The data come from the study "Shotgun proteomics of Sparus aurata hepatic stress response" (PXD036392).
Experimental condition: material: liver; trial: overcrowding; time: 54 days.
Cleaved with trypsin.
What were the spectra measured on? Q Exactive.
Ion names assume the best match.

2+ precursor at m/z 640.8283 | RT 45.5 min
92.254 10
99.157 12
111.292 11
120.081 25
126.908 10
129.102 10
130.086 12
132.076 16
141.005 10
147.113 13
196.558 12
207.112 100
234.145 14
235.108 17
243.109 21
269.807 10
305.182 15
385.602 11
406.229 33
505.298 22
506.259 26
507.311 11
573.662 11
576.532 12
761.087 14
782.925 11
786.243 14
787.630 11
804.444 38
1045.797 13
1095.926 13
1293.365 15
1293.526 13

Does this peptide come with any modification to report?
No, nothing to report.

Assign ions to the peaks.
{"a2": 207.112, "y8": 804.444, "y4": 406.229, "F immonium": 120.081, "y5": 505.298, "int(NQ)": 243.109, "b2": 235.108, "y3": 305.182, "y2": 234.145, "y1": 147.113, "y1-NH3": 130.086, "y1-H2O": 129.102}

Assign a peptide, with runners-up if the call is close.
SFNQGELVTASK
Estimated probability: 99%
Next best: none in contention

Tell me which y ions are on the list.
y1, y2, y3, y4, y5 and y8.

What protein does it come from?
Alpha-adducin (ADD1, A0A671VZS0), residues 531 to 542.

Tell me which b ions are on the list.
b2.